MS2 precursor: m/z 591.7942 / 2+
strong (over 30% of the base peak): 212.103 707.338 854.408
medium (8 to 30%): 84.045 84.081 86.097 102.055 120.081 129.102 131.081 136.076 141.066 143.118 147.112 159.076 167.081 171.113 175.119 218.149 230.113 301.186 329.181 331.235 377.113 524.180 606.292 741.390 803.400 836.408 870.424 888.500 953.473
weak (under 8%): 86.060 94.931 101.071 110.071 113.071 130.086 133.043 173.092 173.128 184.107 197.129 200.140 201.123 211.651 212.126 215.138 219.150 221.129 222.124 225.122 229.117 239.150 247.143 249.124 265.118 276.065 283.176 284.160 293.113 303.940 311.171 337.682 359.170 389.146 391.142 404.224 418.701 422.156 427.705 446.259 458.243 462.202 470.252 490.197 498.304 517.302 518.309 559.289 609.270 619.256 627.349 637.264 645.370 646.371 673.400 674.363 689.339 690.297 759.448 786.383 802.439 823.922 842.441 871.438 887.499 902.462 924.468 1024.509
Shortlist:
* GTAVFTC[Carbamidomethyl]DIAK	0.99
Modifications: carbamidomethylation on C7
Formula: C51H83N13O17S
Precursor error: -1.0 ppm
Intensity explained: 67%
Source protein: Titin (Ttn, A2ASS6)
Residues: 13110-13120
Organism: Mus musculus
Observed mass: 1181.574 Da
Order not fixed by the main ion series: G1-T2
Labelled peaks: 84.081 is K-17 immonium | 86.097 is L/I immonium | 120.081 is F immonium | 129.102 is y1-18 | 130.086 is y1-17 | 131.081 is a2 | 133.043 is C(cam) immonium | 141.066 is b2-18 | 143.118 is int AV-28 | 147.112 is y1 | 159.076 is b2 | 171.113 is int AV | 173.092 is int TA | 200.140 is y2-18 | 201.123 is y2-17 | 212.103 is b3-18 | 218.149 is y2 | 219.150 is int VF-28 | 221.129 is int FT-28 | 229.117 is int DI | 230.113 is b3 | 247.143 is int VF | 249.124 is int FT | 276.065 is int C[Carbamidomethyl]D | 301.186 is a4 | 311.171 is b4-18 | 329.181 is b4 | 331.235 is y3 | 377.113 is int TC[Carbamidomethyl]D | 389.146 is int C[Carbamidomethyl]DI | 418.701 is y7-18^2+ | 427.705 is y7^2+ | 446.259 is y4 | 458.243 is b5-18 | 490.197 is int TC[Carbamidomethyl]DI | 524.180 is int FTC[Carbamidomethyl]D | 559.289 is b6-18 | 606.292 is y5 | 707.338 is y6 | 854.408 is y7 | 953.473 is y8 | 1024.509 is y9
Probably co-isolated: VRELENEVENEQKR (3+, m/z 591.30): 175.119 is y1 | 498.304 is b4 | 627.349 is b5 | 741.390 is b6 | 803.400 is y6 | 870.424 is b7 | 902.462 is y7

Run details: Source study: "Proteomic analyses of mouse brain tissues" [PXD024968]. Species: Mus musculus. Proteins were digested with trypsin. Acquired on Q Exactive HF with HCD.